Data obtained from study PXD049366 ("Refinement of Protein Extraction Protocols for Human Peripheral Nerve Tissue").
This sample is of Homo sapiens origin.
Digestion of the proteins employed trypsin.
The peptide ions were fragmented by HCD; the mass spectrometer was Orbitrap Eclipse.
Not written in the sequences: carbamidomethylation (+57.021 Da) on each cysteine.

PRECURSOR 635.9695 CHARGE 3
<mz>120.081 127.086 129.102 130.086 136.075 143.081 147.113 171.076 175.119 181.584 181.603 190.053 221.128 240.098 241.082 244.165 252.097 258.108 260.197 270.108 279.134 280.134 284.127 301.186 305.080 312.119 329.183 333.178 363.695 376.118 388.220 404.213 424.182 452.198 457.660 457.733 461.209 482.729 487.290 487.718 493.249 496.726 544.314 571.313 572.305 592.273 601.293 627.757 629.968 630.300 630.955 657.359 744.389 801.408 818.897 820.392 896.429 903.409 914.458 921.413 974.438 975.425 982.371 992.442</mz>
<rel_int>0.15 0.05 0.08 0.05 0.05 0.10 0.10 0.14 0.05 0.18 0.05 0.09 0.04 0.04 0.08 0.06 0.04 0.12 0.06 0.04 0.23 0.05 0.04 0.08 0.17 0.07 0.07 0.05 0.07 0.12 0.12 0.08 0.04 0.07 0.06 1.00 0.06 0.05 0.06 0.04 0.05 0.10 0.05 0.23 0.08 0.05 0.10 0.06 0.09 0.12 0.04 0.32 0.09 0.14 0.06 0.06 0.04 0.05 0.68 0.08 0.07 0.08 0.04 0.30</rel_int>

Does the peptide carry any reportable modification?
Yes. On the peptide: oxidation on P13 and oxidation on P16.

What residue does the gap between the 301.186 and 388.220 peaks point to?
Gap of 87.034 observed, consistent with residue mass 87.032 for serine (S).

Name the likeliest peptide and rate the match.
DGPPGPAGNTGAP(+15.99)GSP(+15.99)GVSGPK - 90%

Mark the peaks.
y1 at 147.113, y2 at 244.165, y3 at 301.186, y4 at 388.220, y5 at 487.290, y6 at 544.314, y7 at 657.359, y7^2 at 329.183, y8 at 744.389, y9 at 801.408, y10 at 914.458, y10^2 at 457.733, y11^2 at 493.249, y19^2 at 818.897, b3 at 270.108, b5 at 424.182, b7 at 592.273, b11 at 921.413, b12 at 992.442, y1-18 at 129.102, y1-17 at 130.086, y8-18^2 at 363.695, b3-18 at 252.097, b12-18 at 974.438, b12-17 at 975.425, p-18^3 at 629.968, p-17^3 at 630.300, internal P(+15.99)G-28 at 143.081, internal P(+15.99)G at 171.076, internal P(+15.99)GS-18 at 240.098, internal P(+15.99)GS at 258.108